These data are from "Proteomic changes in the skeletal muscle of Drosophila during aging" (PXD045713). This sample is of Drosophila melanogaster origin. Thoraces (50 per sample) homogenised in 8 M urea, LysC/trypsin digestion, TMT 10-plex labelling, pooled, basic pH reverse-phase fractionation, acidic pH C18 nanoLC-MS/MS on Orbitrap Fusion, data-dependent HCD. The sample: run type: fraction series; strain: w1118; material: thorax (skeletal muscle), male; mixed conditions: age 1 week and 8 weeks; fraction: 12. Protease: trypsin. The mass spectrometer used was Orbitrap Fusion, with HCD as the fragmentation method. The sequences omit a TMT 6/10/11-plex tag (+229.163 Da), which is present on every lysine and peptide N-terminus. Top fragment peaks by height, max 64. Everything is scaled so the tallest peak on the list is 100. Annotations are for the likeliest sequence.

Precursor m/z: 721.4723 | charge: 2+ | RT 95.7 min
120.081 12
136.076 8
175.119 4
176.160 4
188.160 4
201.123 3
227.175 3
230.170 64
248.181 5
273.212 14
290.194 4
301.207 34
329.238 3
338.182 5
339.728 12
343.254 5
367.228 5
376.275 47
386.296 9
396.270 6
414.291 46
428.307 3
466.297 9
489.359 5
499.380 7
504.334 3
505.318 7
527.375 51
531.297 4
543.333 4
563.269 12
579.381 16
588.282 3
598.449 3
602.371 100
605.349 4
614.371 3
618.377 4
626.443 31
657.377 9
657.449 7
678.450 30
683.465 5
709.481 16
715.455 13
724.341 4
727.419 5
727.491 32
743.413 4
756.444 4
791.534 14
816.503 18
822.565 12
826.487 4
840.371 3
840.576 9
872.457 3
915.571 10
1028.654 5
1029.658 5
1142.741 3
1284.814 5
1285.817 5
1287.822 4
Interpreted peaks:
201.123,internal VT
227.175,internal LL
230.170,intact tag
273.212,a1
301.207,b1
376.275,y1
386.296,a2
414.291,b2
499.380,a3
505.318,y2
527.375,b3
598.449,a4
602.371,y3
626.443,b4
709.481,b5-H2O
715.455,y4
727.491,b5
816.503,y5
822.565,b6-H2O
840.576,b6
915.571,y6
1028.654,y7
1029.658,y7 iso1
ID: ALLVTIPEK
Probability: 0.99
Could also be: none in contention
PTMs: only the fixed ones; Formula: C62[13C]8H122N12[15N]2O17; Share of listed intensity explained: 68%; Bond coverage: 8 of 8; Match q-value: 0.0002; Observed mass: 1440.930 Da; Order taken from the database: none